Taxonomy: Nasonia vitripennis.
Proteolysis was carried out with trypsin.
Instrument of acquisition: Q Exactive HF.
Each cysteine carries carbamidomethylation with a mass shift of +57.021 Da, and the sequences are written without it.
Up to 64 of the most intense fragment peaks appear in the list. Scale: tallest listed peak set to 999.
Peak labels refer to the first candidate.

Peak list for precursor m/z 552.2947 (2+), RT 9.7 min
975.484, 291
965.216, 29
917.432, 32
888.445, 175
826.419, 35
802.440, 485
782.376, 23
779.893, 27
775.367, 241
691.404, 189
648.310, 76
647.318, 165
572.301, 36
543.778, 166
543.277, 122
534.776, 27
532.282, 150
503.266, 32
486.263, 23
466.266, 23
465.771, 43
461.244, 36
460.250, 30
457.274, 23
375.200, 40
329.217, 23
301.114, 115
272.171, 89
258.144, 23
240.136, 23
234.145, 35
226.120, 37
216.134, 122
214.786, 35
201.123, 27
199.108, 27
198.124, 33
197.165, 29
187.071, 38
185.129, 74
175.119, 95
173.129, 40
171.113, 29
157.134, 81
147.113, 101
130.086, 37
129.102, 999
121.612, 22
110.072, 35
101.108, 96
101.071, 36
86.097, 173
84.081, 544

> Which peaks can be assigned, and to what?
175.119 -> y1 +R | 461.244 -> y4 +SQA | 532.282 -> y5 +A | 775.367 -> y7 +QD | 888.445 -> y8 +I | 975.484 -> y9 +S | 216.134 -> b2 +KS | 329.217 -> b3 +I | 457.274 -> b4 +Q | 572.301 -> b5 +D | 198.124 -> b2-H2O | 199.108 -> b2-NH3 | 101.108 -> a1 | 543.778 -> precursor-NH3^2+ | 84.081 -> Imm-K-NH3 | 86.097 -> Imm-L/I | 101.071 -> Imm-Q

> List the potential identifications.
* KSIQDASQAR (0.99)

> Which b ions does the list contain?
b2, b3, b4 and b5.

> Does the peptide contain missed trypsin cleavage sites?
Yes; the enzyme missed 1, after K1.

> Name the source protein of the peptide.
Uncharacterized protein (A0A7M7GAI9), residues 39 to 48.

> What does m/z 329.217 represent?
The peak at m/z 329.217 belongs to b3, i.e. the first 3 residues (KSI), charge 1+.